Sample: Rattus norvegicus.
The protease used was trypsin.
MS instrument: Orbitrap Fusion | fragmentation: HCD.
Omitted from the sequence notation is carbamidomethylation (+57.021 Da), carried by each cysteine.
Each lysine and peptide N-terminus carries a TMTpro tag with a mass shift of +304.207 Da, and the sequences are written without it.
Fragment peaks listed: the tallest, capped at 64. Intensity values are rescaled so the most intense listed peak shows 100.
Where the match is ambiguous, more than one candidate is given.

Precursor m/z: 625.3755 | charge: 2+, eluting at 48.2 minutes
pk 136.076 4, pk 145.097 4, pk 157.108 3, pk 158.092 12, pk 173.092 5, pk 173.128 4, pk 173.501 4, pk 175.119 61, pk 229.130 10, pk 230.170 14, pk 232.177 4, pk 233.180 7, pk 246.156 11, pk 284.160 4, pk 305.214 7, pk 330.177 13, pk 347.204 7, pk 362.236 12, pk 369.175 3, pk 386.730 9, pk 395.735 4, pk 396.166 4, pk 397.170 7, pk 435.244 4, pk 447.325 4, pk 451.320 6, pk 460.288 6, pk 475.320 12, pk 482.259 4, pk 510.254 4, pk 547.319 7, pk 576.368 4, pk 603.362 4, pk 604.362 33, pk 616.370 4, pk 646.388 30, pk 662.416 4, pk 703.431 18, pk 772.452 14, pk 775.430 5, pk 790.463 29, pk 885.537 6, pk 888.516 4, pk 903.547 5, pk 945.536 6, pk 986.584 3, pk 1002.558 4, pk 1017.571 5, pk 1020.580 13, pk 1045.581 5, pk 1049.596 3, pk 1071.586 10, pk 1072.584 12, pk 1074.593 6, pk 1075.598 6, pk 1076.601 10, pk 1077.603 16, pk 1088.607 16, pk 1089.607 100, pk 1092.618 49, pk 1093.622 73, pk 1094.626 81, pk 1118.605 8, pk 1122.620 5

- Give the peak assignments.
    175.119 y1+ +R
  246.156 y2+ +A
  347.204 y3+ +T
  460.288 y4+ +I
  547.319 y5+ +S
  646.388 y6+ +V
  775.430 y7+ +E
  888.516 y8+ +L
  362.236 b1+ +G
  475.320 b2+ +L
  604.362 b3+ +E
  703.431 b4+ +V
  790.463 b5+ +S
  903.547 b6+ +I
  157.108 y1-H2O+
  158.092 y1-NH3+
  229.130 y2-NH3+
  330.177 y3-NH3+
  772.452 b5-H2O+
  885.537 b6-H2O+
  986.584 b7-H2O+
  447.325 a2+
  576.368 a3+
  616.370 parent-H2O++
  305.214 cleaved tag

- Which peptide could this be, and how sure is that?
  GLEVSITAR
Conf.: confident